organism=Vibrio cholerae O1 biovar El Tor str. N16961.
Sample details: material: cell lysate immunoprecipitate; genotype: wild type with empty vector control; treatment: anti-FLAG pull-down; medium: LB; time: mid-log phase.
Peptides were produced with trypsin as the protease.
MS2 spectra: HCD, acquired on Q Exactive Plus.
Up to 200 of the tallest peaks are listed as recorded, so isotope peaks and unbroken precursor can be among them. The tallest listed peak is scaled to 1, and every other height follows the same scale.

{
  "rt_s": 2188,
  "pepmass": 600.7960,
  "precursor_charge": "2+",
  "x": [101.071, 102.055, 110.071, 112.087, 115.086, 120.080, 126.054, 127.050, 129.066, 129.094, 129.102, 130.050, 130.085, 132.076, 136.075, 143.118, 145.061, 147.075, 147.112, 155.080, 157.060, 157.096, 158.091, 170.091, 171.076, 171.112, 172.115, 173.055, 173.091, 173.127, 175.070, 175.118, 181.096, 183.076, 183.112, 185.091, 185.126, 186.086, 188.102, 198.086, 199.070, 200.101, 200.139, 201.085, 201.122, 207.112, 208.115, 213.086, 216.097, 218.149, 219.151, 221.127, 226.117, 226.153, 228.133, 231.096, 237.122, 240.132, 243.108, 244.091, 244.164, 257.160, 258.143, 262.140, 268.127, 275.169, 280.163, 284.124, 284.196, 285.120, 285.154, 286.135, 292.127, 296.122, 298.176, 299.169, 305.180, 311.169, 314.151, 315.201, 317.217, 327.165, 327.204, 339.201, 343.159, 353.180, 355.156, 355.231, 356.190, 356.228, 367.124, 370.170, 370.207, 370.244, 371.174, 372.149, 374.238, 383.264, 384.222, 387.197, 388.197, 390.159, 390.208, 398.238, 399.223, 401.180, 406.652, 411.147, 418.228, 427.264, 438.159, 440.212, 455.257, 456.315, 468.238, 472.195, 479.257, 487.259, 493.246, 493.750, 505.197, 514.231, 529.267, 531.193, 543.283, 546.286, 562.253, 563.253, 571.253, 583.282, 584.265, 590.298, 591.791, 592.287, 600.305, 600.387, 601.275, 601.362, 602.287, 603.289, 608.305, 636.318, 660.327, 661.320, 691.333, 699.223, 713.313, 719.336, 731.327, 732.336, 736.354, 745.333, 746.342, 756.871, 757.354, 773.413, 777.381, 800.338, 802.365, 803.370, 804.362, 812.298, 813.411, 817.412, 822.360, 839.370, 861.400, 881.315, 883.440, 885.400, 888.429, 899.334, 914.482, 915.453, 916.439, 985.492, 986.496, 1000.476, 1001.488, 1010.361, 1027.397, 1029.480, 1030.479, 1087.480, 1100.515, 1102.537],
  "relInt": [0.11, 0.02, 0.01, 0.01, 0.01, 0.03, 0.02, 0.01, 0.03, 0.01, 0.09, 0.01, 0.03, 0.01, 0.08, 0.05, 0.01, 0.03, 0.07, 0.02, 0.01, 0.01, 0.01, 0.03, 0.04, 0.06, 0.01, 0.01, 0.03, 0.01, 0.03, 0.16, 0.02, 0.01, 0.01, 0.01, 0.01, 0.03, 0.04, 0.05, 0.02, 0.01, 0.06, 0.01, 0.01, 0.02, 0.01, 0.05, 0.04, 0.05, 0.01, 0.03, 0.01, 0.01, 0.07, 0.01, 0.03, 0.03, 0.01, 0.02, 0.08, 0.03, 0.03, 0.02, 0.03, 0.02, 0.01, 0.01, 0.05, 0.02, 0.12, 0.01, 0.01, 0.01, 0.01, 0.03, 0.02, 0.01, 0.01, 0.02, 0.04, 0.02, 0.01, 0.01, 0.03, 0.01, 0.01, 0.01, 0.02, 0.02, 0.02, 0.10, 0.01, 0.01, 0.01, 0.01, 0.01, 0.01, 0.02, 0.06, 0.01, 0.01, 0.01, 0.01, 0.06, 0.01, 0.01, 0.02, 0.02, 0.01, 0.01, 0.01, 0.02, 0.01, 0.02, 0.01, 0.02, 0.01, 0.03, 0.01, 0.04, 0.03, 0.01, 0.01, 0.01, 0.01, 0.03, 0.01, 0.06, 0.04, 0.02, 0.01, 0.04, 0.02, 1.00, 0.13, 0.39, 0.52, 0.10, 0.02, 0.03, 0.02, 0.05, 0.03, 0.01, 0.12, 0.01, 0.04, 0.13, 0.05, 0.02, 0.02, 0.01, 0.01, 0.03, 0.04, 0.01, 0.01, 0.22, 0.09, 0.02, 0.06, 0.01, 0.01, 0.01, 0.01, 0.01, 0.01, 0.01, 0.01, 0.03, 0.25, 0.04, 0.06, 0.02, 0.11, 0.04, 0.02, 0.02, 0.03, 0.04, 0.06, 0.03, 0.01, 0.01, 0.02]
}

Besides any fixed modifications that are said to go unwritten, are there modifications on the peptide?
The answer is no.

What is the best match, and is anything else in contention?
QSPDINQGVDK (confidence 0.99)

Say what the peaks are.
101.071 = a1, 129.102 = y1-H2O, 130.085 = y1-NH3, 147.112 = y1, 188.102 = a2, 198.086 = b2-H2O, 199.070 = b2-NH3, 216.097 = b2, 262.140 = y2, 285.154 = a3, 296.122 = b3-NH3, 411.147 = b4-NH3, 418.228 = y4, 493.246 = y9²⁺, 493.750 = y9²⁺ isotope, 546.286 = y5, 591.791 = parent-H2O²⁺, 592.287 = parent-H2O²⁺ isotope, 660.327 = y6, 773.413 = y7, 888.429 = y8, 985.492 = y9, 986.496 = y9 isotope

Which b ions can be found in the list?
b2.

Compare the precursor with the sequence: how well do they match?
From the calculated m/z, 600.7964, an error of -0.7 ppm follows.